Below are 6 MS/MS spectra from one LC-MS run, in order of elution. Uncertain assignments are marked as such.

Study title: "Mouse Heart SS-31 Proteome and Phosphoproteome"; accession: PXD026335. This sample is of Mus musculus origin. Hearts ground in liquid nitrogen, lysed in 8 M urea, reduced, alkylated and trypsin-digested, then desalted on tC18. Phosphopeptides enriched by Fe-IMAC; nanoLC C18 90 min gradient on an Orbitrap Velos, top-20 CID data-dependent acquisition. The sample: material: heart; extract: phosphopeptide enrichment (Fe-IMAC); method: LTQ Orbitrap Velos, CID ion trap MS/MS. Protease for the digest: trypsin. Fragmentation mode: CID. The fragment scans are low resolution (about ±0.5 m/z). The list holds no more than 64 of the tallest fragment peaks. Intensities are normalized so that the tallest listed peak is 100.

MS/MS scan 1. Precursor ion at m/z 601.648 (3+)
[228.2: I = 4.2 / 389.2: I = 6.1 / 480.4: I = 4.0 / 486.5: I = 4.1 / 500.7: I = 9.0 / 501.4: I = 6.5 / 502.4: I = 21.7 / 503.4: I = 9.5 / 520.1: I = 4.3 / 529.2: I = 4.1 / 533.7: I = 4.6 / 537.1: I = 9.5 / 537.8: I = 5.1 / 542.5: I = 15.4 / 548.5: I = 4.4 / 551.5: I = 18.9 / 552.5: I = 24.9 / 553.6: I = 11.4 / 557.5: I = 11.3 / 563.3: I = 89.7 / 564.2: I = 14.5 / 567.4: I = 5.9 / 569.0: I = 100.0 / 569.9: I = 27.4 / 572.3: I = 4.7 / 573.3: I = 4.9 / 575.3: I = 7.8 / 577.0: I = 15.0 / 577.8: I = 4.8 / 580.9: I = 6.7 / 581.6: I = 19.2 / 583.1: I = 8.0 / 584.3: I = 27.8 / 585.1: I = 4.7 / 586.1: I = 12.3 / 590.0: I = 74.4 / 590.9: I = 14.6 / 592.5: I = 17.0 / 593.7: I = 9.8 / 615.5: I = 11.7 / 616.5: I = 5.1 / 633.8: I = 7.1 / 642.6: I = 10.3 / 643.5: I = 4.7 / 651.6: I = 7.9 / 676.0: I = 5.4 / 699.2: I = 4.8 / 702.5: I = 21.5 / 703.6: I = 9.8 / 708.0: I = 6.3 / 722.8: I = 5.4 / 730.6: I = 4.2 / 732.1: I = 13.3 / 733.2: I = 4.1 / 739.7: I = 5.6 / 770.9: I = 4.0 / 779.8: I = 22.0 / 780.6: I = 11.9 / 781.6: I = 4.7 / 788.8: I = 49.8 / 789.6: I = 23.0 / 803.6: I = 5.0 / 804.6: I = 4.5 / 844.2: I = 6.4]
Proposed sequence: VQLLHS[Phospho]QNTSLINQK
Confidence: probable
Matched peaks:
[228.2: I = 4.2 [b_2] / 389.2: I = 6.1 [y_3] / 480.4: I = 4.0 [none] / 486.5: I = 4.1 [none] / 500.7: I = 9.0 [b_8++] / 501.4: I = 6.5 [none] / 502.4: I = 21.7 [y_4] / 503.4: I = 9.5 [y_4 isotope] / 520.1: I = 4.3 [none] / 529.2: I = 4.1 [none] / 533.7: I = 4.6 [none] / 537.1: I = 9.5 [none] / 537.8: I = 5.1 [none] / 542.5: I = 15.4 [b_9-H2O++] / 548.5: I = 4.4 [none] / 551.5: I = 18.9 [b_9++] / 552.5: I = 24.9 [none] / 553.6: I = 11.4 [none] / 557.5: I = 11.3 [none] / 563.3: I = 89.7 [none] / 564.2: I = 14.5 [none] / 567.4: I = 5.9 [none] / 569.0: I = 100.0 [parent-H3PO4+++] / 569.9: I = 27.4 [none] / 572.3: I = 4.7 [none] / 573.3: I = 4.9 [none] / 575.3: I = 7.8 [none] / 577.0: I = 15.0 [none] / 577.8: I = 4.8 [none] / 580.9: I = 6.7 [none] / 581.6: I = 19.2 [none] / 583.1: I = 8.0 [none] / 584.3: I = 27.8 [none] / 585.1: I = 4.7 [none] / 586.1: I = 12.3 [b_10-H2O++] / 590.0: I = 74.4 [none] / 590.9: I = 14.6 [none] / 592.5: I = 17.0 [none] / 593.7: I = 9.8 [none] / 615.5: I = 11.7 [y_5] / 616.5: I = 5.1 [y_5 isotope] / 633.8: I = 7.1 [none] / 642.6: I = 10.3 [b_11-H2O++] / 643.5: I = 4.7 [none] / 651.6: I = 7.9 [b_11++] / 676.0: I = 5.4 [none] / 699.2: I = 4.8 [none] / 702.5: I = 21.5 [y_6] / 703.6: I = 9.8 [y_6 isotope] / 708.0: I = 6.3 [b_12++] / 722.8: I = 5.4 [none] / 730.6: I = 4.2 [none] / 732.1: I = 13.3 [y_12++] / 733.2: I = 4.1 [none] / 739.7: I = 5.6 [y_13-H3PO4++] / 770.9: I = 4.0 [none] / 779.8: I = 22.0 [none] / 780.6: I = 11.9 [none] / 781.6: I = 4.7 [none] / 788.8: I = 49.8 [y_13++] / 789.6: I = 23.0 [none] / 803.6: I = 5.0 [none] / 804.6: I = 4.5 [none] / 844.2: I = 6.4 [none]]

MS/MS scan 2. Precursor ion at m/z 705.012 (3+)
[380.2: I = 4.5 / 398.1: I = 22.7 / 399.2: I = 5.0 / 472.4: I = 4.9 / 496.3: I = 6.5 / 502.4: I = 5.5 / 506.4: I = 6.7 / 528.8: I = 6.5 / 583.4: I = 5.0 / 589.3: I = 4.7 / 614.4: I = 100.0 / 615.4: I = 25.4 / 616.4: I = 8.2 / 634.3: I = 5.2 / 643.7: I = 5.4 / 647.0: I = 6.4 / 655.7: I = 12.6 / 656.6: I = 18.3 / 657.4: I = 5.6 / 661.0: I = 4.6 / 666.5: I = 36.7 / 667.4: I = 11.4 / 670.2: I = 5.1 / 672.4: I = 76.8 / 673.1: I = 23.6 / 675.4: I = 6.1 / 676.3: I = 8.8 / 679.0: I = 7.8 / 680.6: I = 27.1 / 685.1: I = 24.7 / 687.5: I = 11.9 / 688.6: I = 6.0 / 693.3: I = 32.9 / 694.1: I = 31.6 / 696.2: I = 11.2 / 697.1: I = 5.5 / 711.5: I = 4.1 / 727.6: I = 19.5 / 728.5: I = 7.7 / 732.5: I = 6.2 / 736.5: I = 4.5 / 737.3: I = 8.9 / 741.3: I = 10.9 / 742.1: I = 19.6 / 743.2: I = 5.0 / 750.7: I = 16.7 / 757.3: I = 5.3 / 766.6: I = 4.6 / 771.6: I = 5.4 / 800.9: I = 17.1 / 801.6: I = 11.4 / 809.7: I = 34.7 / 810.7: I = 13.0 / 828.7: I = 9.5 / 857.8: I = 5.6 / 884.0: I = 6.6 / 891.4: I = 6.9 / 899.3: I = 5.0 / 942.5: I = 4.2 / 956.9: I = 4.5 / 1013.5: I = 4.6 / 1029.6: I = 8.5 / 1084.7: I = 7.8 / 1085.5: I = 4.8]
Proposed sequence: S[Phospho]NTISKPYISNTLPSDAPK
Confidence: outside chance
Close rivals: SNT[Phospho]ISKPYISNTLPSDAPK [outside chance]; SNTISKPYIS[Phospho]NTLPSDAPK [outside chance]; SNTIS[Phospho]KPYISNTLPSDAPK [outside chance]
The doubt is over which residue is modified.
Matched peaks, assuming the first:
[380.2: I = 4.5 [none] / 398.1: I = 22.7 [none] / 399.2: I = 5.0 [none] / 472.4: I = 4.9 [none] / 496.3: I = 6.5 [b_4] / 502.4: I = 5.5 [none] / 506.4: I = 6.7 [none] / 528.8: I = 6.5 [none] / 583.4: I = 5.0 [b_5] / 589.3: I = 4.7 [none] / 614.4: I = 100.0 [y_6] / 615.4: I = 25.4 [y_6 isotope] / 616.4: I = 8.2 [none] / 634.3: I = 5.2 [none] / 643.7: I = 5.4 [none] / 647.0: I = 6.4 [none] / 655.7: I = 12.6 [none] / 656.6: I = 18.3 [none] / 657.4: I = 5.6 [none] / 661.0: I = 4.6 [none] / 666.5: I = 36.7 [none] / 667.4: I = 11.4 [none] / 670.2: I = 5.1 [none] / 672.4: I = 76.8 [parent-H3PO4+++] / 673.1: I = 23.6 [none] / 675.4: I = 6.1 [none] / 676.3: I = 8.8 [none] / 679.0: I = 7.8 [none] / 680.6: I = 27.1 [none] / 685.1: I = 24.7 [b_12-H2O++] / 687.5: I = 11.9 [none] / 688.6: I = 6.0 [none] / 693.3: I = 32.9 [none] / 694.1: I = 31.6 [b_12++] / 696.2: I = 11.2 [none] / 697.1: I = 5.5 [none] / 711.5: I = 4.1 [b_6] / 727.6: I = 19.5 [y_7] / 728.5: I = 7.7 [y_7 isotope] / 732.5: I = 6.2 [none] / 736.5: I = 4.5 [none] / 737.3: I = 8.9 [none] / 741.3: I = 10.9 [none] / 742.1: I = 19.6 [none] / 743.2: I = 5.0 [none] / 750.7: I = 16.7 [b_13++] / 757.3: I = 5.3 [none] / 766.6: I = 4.6 [none] / 771.6: I = 5.4 [none] / 800.9: I = 17.1 [none] / 801.6: I = 11.4 [none] / 809.7: I = 34.7 [y_15++] / 810.7: I = 13.0 [none] / 828.7: I = 9.5 [y_8] / 857.8: I = 5.6 [none] / 884.0: I = 6.6 [none] / 891.4: I = 6.9 [none] / 899.3: I = 5.0 [none] / 942.5: I = 4.2 [y_9] / 956.9: I = 4.5 [none] / 1013.5: I = 4.6 [none] / 1029.6: I = 8.5 [y_10] / 1084.7: I = 7.8 [b_9] / 1085.5: I = 4.8 [b_9 isotope]]

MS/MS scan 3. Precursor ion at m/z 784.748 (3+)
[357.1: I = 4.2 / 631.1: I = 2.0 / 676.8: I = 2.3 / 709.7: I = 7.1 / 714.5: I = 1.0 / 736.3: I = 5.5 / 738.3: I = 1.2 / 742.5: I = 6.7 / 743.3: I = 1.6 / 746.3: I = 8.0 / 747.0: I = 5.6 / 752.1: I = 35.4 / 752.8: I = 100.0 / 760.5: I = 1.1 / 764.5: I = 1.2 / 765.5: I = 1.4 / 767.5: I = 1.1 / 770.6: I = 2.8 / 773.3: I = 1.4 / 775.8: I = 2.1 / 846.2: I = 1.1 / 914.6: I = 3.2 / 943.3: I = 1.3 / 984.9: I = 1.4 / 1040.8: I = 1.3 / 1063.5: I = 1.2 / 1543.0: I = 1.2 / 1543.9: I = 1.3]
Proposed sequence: KVAAGHELQPLAIVDQRPSS[Phospho]R
Confidence: uncertain
Close rivals: KVAAGHELQPLAIVDQRPS[Phospho]SR [uncertain]
The doubt is over which residue is modified.
Matched peaks, assuming the first:
[357.1: I = 4.2 [y_6-H3PO4++] / 631.1: I = 2.0 [none] / 676.8: I = 2.3 [none] / 709.7: I = 7.1 [none] / 714.5: I = 1.0 [none] / 736.3: I = 5.5 [none] / 738.3: I = 1.2 [none] / 742.5: I = 6.7 [none] / 743.3: I = 1.6 [none] / 746.3: I = 8.0 [none] / 747.0: I = 5.6 [none] / 752.1: I = 35.4 [parent-H3PO4+++] / 752.8: I = 100.0 [none] / 760.5: I = 1.1 [none] / 764.5: I = 1.2 [none] / 765.5: I = 1.4 [none] / 767.5: I = 1.1 [none] / 770.6: I = 2.8 [none] / 773.3: I = 1.4 [none] / 775.8: I = 2.1 [none] / 846.2: I = 1.1 [none] / 914.6: I = 3.2 [none] / 943.3: I = 1.3 [none] / 984.9: I = 1.4 [none] / 1040.8: I = 1.3 [none] / 1063.5: I = 1.2 [none] / 1543.0: I = 1.2 [none] / 1543.9: I = 1.3 [none]]

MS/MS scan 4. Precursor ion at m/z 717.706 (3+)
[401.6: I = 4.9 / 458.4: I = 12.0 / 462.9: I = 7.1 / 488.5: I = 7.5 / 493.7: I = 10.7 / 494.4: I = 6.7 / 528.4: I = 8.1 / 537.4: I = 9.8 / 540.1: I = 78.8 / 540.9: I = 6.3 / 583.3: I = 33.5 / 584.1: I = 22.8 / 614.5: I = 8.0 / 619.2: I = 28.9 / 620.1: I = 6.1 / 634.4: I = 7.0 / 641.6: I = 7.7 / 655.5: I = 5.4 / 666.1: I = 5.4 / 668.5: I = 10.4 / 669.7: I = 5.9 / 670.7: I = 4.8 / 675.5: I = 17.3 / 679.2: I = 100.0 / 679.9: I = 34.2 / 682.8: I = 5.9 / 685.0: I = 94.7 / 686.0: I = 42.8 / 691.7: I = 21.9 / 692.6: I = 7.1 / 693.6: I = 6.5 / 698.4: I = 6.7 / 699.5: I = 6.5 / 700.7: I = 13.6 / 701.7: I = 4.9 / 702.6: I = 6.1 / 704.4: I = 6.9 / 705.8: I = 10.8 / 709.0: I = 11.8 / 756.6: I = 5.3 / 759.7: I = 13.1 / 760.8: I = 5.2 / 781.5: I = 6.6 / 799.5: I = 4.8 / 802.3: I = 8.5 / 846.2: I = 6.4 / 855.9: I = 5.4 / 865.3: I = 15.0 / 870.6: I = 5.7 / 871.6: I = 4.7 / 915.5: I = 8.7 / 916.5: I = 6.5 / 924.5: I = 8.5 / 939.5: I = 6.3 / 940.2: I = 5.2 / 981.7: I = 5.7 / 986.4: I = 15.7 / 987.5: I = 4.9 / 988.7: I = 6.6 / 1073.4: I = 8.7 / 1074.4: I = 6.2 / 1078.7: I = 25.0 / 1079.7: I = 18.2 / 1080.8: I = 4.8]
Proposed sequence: SS[Phospho]PAPNPALASPGPAQLQLVR
Confidence: favoured
Close rivals: S[Phospho]SPAPNPALASPGPAQLQLVR [outside chance]
The doubt is over which residue is modified.
Matched peaks, assuming the first:
[401.6: I = 4.9 [none] / 458.4: I = 12.0 [b_9++] / 462.9: I = 7.1 [none] / 488.5: I = 7.5 [none] / 493.7: I = 10.7 [b_10++] / 494.4: I = 6.7 [none] / 528.4: I = 8.1 [b_11-H2O++] / 537.4: I = 9.8 [b_11++] / 540.1: I = 78.8 [y_10++] / 540.9: I = 6.3 [none] / 583.3: I = 33.5 [y_11++] / 584.1: I = 22.8 [none] / 614.5: I = 8.0 [none] / 619.2: I = 28.9 [y_12++] / 620.1: I = 6.1 [none] / 634.4: I = 7.0 [none] / 641.6: I = 7.7 [none] / 655.5: I = 5.4 [none] / 666.1: I = 5.4 [none] / 668.5: I = 10.4 [none] / 669.7: I = 5.9 [none] / 670.7: I = 4.8 [none] / 675.5: I = 17.3 [y_13++] / 679.2: I = 100.0 [none] / 679.9: I = 34.2 [none] / 682.8: I = 5.9 [none] / 685.0: I = 94.7 [parent-H3PO4+++] / 686.0: I = 42.8 [none] / 691.7: I = 21.9 [none] / 692.6: I = 7.1 [none] / 693.6: I = 6.5 [none] / 698.4: I = 6.7 [b_15++] / 699.5: I = 6.5 [none] / 700.7: I = 13.6 [none] / 701.7: I = 4.9 [none] / 702.6: I = 6.1 [none] / 704.4: I = 6.9 [none] / 705.8: I = 10.8 [none] / 709.0: I = 11.8 [none] / 756.6: I = 5.3 [none] / 759.7: I = 13.1 [y_15++] / 760.8: I = 5.2 [none] / 781.5: I = 6.6 [none] / 799.5: I = 4.8 [none] / 802.3: I = 8.5 [b_8] / 846.2: I = 6.4 [none] / 855.9: I = 5.4 [none] / 865.3: I = 15.0 [y_17++] / 870.6: I = 5.7 [none] / 871.6: I = 4.7 [none] / 915.5: I = 8.7 [b_9] / 916.5: I = 6.5 [b_9 isotope] / 924.5: I = 8.5 [y_8] / 939.5: I = 6.3 [none] / 940.2: I = 5.2 [none] / 981.7: I = 5.7 [y_9] / 986.4: I = 15.7 [b_10] / 987.5: I = 4.9 [b_10 isotope] / 988.7: I = 6.6 [none] / 1073.4: I = 8.7 [b_11] / 1074.4: I = 6.2 [b_11 isotope] / 1078.7: I = 25.0 [y_10] / 1079.7: I = 18.2 [y_10 isotope] / 1080.8: I = 4.8 [none]]

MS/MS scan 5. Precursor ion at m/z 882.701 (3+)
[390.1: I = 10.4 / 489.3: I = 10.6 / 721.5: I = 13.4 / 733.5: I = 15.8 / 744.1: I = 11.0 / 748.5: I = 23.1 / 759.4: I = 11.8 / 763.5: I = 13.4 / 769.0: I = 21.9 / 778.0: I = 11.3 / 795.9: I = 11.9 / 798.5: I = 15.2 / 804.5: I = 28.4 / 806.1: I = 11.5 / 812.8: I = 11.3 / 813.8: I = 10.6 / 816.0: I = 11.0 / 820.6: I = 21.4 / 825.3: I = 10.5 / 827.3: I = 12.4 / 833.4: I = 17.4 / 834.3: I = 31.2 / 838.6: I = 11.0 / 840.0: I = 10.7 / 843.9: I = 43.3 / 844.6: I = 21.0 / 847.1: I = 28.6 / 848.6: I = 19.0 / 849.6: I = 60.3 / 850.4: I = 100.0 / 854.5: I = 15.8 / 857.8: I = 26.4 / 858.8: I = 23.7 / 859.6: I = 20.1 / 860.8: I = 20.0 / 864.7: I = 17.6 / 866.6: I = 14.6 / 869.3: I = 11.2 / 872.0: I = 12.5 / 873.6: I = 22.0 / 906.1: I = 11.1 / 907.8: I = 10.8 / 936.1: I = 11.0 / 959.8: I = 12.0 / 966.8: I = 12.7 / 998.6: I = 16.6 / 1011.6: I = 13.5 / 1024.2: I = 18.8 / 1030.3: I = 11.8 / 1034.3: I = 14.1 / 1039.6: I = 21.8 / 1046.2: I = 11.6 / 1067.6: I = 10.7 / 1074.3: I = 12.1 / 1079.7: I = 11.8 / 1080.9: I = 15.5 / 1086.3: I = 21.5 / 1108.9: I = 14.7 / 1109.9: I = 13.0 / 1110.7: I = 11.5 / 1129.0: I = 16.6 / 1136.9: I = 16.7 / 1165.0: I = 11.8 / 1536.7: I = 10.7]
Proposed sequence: TLTIS[Phospho]QC[Carbamidomethyl]S[Phospho]LADDAAYQC[Carbamidomethyl]VVGGEK
Confidence: uncertain
Close rivals: T[Phospho]LTISQC[Carbamidomethyl]S[Phospho]LADDAAYQC[Carbamidomethyl]VVGGEK [outside chance]; TLT[Phospho]ISQC[Carbamidomethyl]S[Phospho]LADDAAYQC[Carbamidomethyl]VVGGEK [outside chance]; T[Phospho]LTIS[Phospho]QC[Carbamidomethyl]SLADDAAYQC[Carbamidomethyl]VVGGEK [outside chance]
The doubt is over which residue is modified.
Matched peaks, assuming the first:
[390.1: I = 10.4 [y_4] / 489.3: I = 10.6 [y_5] / 721.5: I = 13.4 [none] / 733.5: I = 15.8 [none] / 744.1: I = 11.0 [none] / 748.5: I = 23.1 [y_7] / 759.4: I = 11.8 [none] / 763.5: I = 13.4 [none] / 769.0: I = 21.9 [b_13++] / 778.0: I = 11.3 [none] / 795.9: I = 11.9 [none] / 798.5: I = 15.2 [y_15++] / 804.5: I = 28.4 [b_14++] / 806.1: I = 11.5 [none] / 812.8: I = 11.3 [none] / 813.8: I = 10.6 [none] / 816.0: I = 11.0 [none] / 820.6: I = 21.4 [none] / 825.3: I = 10.5 [none] / 827.3: I = 12.4 [none] / 833.4: I = 17.4 [none] / 834.3: I = 31.2 [none] / 838.6: I = 11.0 [none] / 840.0: I = 10.7 [none] / 843.9: I = 43.3 [none] / 844.6: I = 21.0 [none] / 847.1: I = 28.6 [none] / 848.6: I = 19.0 [none] / 849.6: I = 60.3 [none] / 850.4: I = 100.0 [parent-H3PO4+++] / 854.5: I = 15.8 [none] / 857.8: I = 26.4 [none] / 858.8: I = 23.7 [none] / 859.6: I = 20.1 [none] / 860.8: I = 20.0 [none] / 864.7: I = 17.6 [none] / 866.6: I = 14.6 [none] / 869.3: I = 11.2 [none] / 872.0: I = 12.5 [none] / 873.6: I = 22.0 [none] / 906.1: I = 11.1 [none] / 907.8: I = 10.8 [none] / 936.1: I = 11.0 [none] / 959.8: I = 12.0 [none] / 966.8: I = 12.7 [none] / 998.6: I = 16.6 [none] / 1011.6: I = 13.5 [none] / 1024.2: I = 18.8 [none] / 1030.3: I = 11.8 [b_17++ or b_18-H3PO4++] / 1034.3: I = 14.1 [b_8-NH3] / 1039.6: I = 21.8 [y_9] / 1046.2: I = 11.6 [none] / 1067.6: I = 10.7 [none] / 1074.3: I = 12.1 [none] / 1079.7: I = 11.8 [none] / 1080.9: I = 15.5 [none] / 1086.3: I = 21.5 [none] / 1108.9: I = 14.7 [none] / 1109.9: I = 13.0 [none] / 1110.7: I = 11.5 [none] / 1129.0: I = 16.6 [b_19++] / 1136.9: I = 16.7 [none] / 1165.0: I = 11.8 [none] / 1536.7: I = 10.7 [b_13]]

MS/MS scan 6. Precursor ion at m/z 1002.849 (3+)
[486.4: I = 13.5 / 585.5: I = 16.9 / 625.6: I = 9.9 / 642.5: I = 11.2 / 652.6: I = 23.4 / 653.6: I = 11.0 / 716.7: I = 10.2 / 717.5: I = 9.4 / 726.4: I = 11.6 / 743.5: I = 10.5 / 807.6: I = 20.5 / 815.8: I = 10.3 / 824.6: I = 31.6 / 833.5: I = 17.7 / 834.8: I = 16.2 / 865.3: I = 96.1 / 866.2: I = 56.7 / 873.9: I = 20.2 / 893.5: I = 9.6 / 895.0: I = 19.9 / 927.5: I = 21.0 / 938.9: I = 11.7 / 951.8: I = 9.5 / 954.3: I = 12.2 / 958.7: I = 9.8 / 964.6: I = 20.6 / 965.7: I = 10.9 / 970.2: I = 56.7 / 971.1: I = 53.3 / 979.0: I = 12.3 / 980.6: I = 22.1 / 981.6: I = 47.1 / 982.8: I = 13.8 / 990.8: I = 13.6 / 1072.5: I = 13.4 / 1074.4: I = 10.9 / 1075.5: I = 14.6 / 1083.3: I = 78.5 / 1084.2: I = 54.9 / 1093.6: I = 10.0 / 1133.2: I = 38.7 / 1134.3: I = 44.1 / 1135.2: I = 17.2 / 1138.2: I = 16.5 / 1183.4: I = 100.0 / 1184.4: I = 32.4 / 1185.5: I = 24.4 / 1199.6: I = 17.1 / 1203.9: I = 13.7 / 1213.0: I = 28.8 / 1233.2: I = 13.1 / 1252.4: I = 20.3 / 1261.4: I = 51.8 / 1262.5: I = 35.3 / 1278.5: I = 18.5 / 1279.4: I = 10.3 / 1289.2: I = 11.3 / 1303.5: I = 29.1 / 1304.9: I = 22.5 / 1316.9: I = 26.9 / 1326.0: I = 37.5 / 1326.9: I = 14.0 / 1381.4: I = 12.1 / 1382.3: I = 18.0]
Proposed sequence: NLEEGVTVS[Phospho]PGDPEAKPLIFTFVPTLR
Confidence: secure
Matched peaks:
[486.4: I = 13.5 [y_4] / 585.5: I = 16.9 [y_5] / 625.6: I = 9.9 [none] / 642.5: I = 11.2 [b_6] / 652.6: I = 23.4 [y_11++] / 653.6: I = 11.0 [none] / 716.7: I = 10.2 [none] / 717.5: I = 9.4 [none] / 726.4: I = 11.6 [none] / 743.5: I = 10.5 [none] / 807.6: I = 20.5 [none] / 815.8: I = 10.3 [none] / 824.6: I = 31.6 [none] / 833.5: I = 17.7 [y_7] / 834.8: I = 16.2 [none] / 865.3: I = 96.1 [y_15++] / 866.2: I = 56.7 [none] / 873.9: I = 20.2 [none] / 893.5: I = 9.6 [none] / 895.0: I = 19.9 [none] / 927.5: I = 21.0 [none] / 938.9: I = 11.7 [none] / 951.8: I = 9.5 [none] / 954.3: I = 12.2 [none] / 958.7: I = 9.8 [none] / 964.6: I = 20.6 [none] / 965.7: I = 10.9 [none] / 970.2: I = 56.7 [parent-H3PO4+++] / 971.1: I = 53.3 [none] / 979.0: I = 12.3 [none] / 980.6: I = 22.1 [y_8] / 981.6: I = 47.1 [none] / 982.8: I = 13.8 [none] / 990.8: I = 13.6 [none] / 1072.5: I = 13.4 [none] / 1074.4: I = 10.9 [none] / 1075.5: I = 14.6 [none] / 1083.3: I = 78.5 [y_19++] / 1084.2: I = 54.9 [none] / 1093.6: I = 10.0 [y_9] / 1133.2: I = 38.7 [none] / 1134.3: I = 44.1 [y_21-H3PO4++] / 1135.2: I = 17.2 [none] / 1138.2: I = 16.5 [b_21++] / 1183.4: I = 100.0 [y_21++] / 1184.4: I = 32.4 [none] / 1185.5: I = 24.4 [none] / 1199.6: I = 17.1 [none] / 1203.9: I = 13.7 [none] / 1213.0: I = 28.8 [none] / 1233.2: I = 13.1 [none] / 1252.4: I = 20.3 [none] / 1261.4: I = 51.8 [y_23++ or b_23++] / 1262.5: I = 35.3 [none] / 1278.5: I = 18.5 [b_12] / 1279.4: I = 10.3 [b_12 isotope] / 1289.2: I = 11.3 [none] / 1303.5: I = 29.1 [none] / 1304.9: I = 22.5 [none] / 1316.9: I = 26.9 [none] / 1326.0: I = 37.5 [y_24++] / 1326.9: I = 14.0 [none] / 1381.4: I = 12.1 [none] / 1382.3: I = 18.0 [none]]